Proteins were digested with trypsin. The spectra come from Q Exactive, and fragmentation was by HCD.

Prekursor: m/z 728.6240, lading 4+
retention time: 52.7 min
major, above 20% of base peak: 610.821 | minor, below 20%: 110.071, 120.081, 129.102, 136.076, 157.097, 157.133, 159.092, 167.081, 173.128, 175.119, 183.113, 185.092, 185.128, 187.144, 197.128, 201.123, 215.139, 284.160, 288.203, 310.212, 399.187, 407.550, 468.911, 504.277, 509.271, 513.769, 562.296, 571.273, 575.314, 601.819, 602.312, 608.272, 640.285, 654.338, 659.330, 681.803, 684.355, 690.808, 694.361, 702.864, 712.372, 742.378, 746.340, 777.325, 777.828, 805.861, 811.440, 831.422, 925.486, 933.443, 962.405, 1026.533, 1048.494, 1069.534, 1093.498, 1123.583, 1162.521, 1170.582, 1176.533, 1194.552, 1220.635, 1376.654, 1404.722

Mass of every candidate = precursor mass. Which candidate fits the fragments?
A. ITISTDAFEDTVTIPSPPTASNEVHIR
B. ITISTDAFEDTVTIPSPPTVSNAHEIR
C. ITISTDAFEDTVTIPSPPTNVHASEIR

C (ITISTDAFEDTVTIPSPPTNVHASEIR).

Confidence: 0.99
Identified fragments:
610.821 → y11^2
702.864 → y13^2
1123.583 → y10
187.144 → a2
562.296 → y10^2
288.203 → y2
120.081 → imm F
712.372 → y6
215.139 → b2
407.550 → y11^3
1220.635 → y11
157.097 → internal-PS-CO
654.338 → y12^2
185.092 → internal-PS
468.911 → y13^3
1404.722 → y13
167.081 → internal-PS-H2O
310.212 → b3-H2O
1026.533 → y9
197.128 → b2-H2O
575.314 → y5
602.312 → y11-NH3^2
1194.552 → b11
175.119 → y1
1176.533 → b11-H2O
201.123 → internal-IS
925.486 → y8
504.277 → y4
1093.498 → b10
811.440 → y7
831.422 → b8-H2O
684.355 → b7-H2O
173.128 → internal-IS-CO
1376.654 → b13-H2O
694.361 → y6-H2O
513.769 → y9^2
601.819 → y11-H2O^2
509.271 → internal-PPTNV
110.071 → imm H
183.113 → internal-IS-H2O